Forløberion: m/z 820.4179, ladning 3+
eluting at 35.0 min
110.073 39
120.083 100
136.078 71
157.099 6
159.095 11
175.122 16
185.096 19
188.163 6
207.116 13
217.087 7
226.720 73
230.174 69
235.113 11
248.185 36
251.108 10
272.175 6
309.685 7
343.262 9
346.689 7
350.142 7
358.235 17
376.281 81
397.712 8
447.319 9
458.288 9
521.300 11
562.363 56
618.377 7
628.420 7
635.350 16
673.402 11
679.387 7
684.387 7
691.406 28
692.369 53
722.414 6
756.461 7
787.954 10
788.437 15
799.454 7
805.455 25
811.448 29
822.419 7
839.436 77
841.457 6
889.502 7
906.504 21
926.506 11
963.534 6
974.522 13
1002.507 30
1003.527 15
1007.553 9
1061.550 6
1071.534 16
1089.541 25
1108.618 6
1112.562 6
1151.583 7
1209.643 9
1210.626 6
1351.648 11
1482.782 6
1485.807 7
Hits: {"[TMT6plex]-QYNGFYSFDTTTNEWK[TMT6plex]": "99%"}
Elemental formula: C108[13C]8H161N23[15N]2O34; Error: +19.2 ppm; Cleavages seen: 14 of 15; Order not shown by the fragments: F8-D9
What each peak is:
  376.281 y1+ +K[TMT6plex]
  562.363 y2+ +W
  691.406 y3+ +E
  805.455 y4+ +N
  906.504 y5+ +T
  1007.553 y6+ +T
  1108.618 y7+ +T
  358.235 b1+ +[TMT6plex]-Q
  521.300 b2+ +Y
  635.350 b3+ +N
  692.369 b4+ +G
  839.436 b5+ +F
  1002.507 b6+ +Y
  1089.541 b7+ +S
  1351.648 b9+ +FD
  673.402 y3-H2O+
  788.437 y4-NH3+
  822.419 b5-NH3+
  1071.534 b7-H2O+
  811.448 a5+
  974.522 a6+
  1061.550 a7+
  207.116 internal SF-CO
  217.087 internal DT
  235.113 internal SF
  251.108 internal YS
  350.142 internal SFD
  120.083 imm(F)
  136.078 imm(Y)
  159.095 imm(W)
  230.174 intact tag
  1003.527 b6+ M+1

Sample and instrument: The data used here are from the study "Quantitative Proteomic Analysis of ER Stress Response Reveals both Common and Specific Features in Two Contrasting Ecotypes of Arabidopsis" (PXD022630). The sample was obtained from Arabidopsis thaliana. Experimental condition: material: whole seedlings. Digestion: trypsin. The instrument in this experiment was Q Exactive; ions were fragmented by HCD.